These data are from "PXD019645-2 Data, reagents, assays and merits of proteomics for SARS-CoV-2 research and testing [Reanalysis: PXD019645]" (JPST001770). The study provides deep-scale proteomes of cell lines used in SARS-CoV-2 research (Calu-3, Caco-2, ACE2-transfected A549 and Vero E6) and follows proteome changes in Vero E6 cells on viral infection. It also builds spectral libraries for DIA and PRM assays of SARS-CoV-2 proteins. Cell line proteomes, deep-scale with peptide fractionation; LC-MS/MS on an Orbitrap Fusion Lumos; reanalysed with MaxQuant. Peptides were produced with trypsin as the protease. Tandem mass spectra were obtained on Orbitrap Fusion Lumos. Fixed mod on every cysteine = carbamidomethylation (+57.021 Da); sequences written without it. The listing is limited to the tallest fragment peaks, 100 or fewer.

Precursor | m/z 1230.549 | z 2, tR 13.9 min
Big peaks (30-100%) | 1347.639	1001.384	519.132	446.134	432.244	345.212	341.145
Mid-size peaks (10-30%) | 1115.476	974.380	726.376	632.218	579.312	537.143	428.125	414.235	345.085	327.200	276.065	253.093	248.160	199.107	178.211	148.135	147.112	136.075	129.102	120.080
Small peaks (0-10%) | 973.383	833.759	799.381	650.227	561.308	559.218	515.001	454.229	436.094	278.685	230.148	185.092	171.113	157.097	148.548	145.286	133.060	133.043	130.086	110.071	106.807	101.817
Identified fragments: 147.112 y1 | 248.160 y2 | 345.212 y3 | 432.244 y4 | 579.312 y5 | 726.376 y6 | 276.065 b2 | 436.094 b3 | 537.143 b4 | 650.227 b5 | 1001.384 b8 | 129.102 y1-18 | 130.086 y1-17 | 230.148 y2-18 | 327.200 y3-18 | 414.235 y4-18 | 561.308 y5-18 | 519.132 b4-18 | 632.218 b5-18 | 973.383 a8 | 157.097 int(SP-28) | 171.113 int(PT-28) | 185.092 int(SP) | 199.107 int(PT) | 253.093 int(DH) | 110.071 H immonium | 120.080 F immonium | 133.043 C(cam) immonium | 136.075 Y immonium
Best candidate: DCCTIVDHINGATNYFFSPTK, probability 99%
Mods: only the fixed ones | Elemental formula: C107H158N28O35S2 | Monoisotopic mass: 2459.0886 Da | Intensity explained: 66% | Cleavages seen: 11 of 20 | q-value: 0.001 | Order not fixed by the main ion series: D1-C2, V6-H8, I9-Y15